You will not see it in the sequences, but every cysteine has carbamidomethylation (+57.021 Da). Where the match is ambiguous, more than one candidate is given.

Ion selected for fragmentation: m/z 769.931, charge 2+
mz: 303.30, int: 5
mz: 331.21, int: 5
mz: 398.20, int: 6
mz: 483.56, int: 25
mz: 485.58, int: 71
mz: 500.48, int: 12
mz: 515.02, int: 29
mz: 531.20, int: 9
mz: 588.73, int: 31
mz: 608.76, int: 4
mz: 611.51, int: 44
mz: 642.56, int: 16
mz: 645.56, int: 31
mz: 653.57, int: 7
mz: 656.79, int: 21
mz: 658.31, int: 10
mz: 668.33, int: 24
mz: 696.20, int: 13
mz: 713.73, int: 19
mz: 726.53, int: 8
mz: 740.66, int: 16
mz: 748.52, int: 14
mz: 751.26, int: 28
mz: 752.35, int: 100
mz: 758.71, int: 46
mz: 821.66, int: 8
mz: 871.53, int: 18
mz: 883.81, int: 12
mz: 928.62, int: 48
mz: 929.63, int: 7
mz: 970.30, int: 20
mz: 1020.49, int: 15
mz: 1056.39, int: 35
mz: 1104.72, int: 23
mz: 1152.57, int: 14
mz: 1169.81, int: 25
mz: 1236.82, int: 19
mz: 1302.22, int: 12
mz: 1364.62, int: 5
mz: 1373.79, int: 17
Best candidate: [Delta:H(2)C(2)]-TLELQGLINDLQR [good]
Mods: an acetaldehyde adduct on the N-terminus
Theoretical neutral mass: 1537.8464 Da
Cleavages seen: 9 of 12
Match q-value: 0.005
Precursor neutral mass: 1537.847 Da
Order not fixed by the main ion series: T1-E3, D10-L11
Assigned peaks:
y2+ 303.30
y3-H2O+ 398.20
b4+ 483.56
y4+ 531.20
b5+ 611.51
y5+ 645.56
b6+ 668.33
y6-H2O+ 740.66
y6+ 758.71
y7+ 871.53
y8+ 928.62
y8+ 13C 929.63
y9+ 1056.39
y10+ 1169.81
b11+ 1236.82
b12+ 1364.62

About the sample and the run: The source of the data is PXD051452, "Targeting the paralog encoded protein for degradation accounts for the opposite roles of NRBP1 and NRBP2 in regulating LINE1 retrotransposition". The sample was taken from Homo sapiens. Enzyme used for proteolysis: trypsin. Fragment m/z values are accurate only to about 0.5.